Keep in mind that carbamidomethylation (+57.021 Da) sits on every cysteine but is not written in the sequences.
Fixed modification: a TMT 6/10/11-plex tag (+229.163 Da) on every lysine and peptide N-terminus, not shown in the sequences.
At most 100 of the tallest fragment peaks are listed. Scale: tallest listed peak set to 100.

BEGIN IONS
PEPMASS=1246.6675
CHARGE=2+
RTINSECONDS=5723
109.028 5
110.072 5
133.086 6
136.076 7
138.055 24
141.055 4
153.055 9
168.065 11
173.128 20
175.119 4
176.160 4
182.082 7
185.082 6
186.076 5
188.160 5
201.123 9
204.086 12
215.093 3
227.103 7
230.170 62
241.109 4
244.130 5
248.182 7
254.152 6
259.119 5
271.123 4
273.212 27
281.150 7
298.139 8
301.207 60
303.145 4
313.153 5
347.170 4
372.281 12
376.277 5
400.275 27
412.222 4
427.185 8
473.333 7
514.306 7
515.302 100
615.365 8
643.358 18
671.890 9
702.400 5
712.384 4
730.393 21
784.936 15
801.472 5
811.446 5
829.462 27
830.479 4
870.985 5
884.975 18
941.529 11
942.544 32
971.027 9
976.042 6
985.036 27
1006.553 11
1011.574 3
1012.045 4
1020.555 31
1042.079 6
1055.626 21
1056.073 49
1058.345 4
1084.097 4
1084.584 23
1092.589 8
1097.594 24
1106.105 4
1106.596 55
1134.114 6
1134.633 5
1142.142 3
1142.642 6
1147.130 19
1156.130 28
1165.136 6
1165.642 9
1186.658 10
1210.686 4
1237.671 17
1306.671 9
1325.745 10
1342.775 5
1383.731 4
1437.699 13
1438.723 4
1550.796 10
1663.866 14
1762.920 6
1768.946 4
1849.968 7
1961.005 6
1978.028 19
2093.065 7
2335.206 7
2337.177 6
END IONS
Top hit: AVDQSVLLMRPEAELSAATVY
ID confidence: secure
Mods: only the fixed ones; Precursor mass error: +0.4 ppm; Intensity explained: 75%; Bond coverage: 18 of 20; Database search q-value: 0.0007; Source protein: Alpha-2-macroglobulin (A2M, Q7SIH1)
Explained peaks: imm(Y) 136.076, internal LS-CO 173.128, y1 182.082, internal LS 201.123, internal PE 227.103, intact tag 230.170, internal AAT 244.130, a1 273.212, y2 281.150, internal PEA 298.139, b1 301.207, a2 372.281, b2 400.275, internal PEAE 427.185, b3 515.302, a4 615.365, b4 643.358, b10 2+ 671.890, a5 702.400, b5-H2O 712.384, b5 730.393, b12 2+ 784.936, a6 801.472, b6-H2O 811.446, b6 829.462, b14 2+ 884.975, b15 2+ 941.529, b7 942.544, b16 2+ 985.036, b17-NH3 2+ 1012.045, b17 2+ 1020.555, b8 1055.626, b18 2+ 1056.073, b19-H2O 2+ 1097.594, b19 2+ 1106.596, b20-H2O 2+ 1147.130, b20 2+ 1156.130, b9 1186.658, p-H2O 2+ 1237.671, y12 1306.671, b10-NH3 1325.745, b10 1342.775, y13 1437.699, y14 1550.796, y15 1663.866, y16 1762.920, b14 1768.946, y17 1849.968, y18-NH3 1961.005, y18 1978.028, y19 2093.065

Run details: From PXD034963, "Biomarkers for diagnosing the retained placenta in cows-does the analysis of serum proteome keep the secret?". Biological source: Bos taurus. Conditions of this sample: material: serum; time: 12-24 h after calving; mixed groups: retained placenta and physiologic puerperium samples plus pooled internal standard. Proteins were cut into peptides with trypsin. The instrument in this experiment was Q Exactive.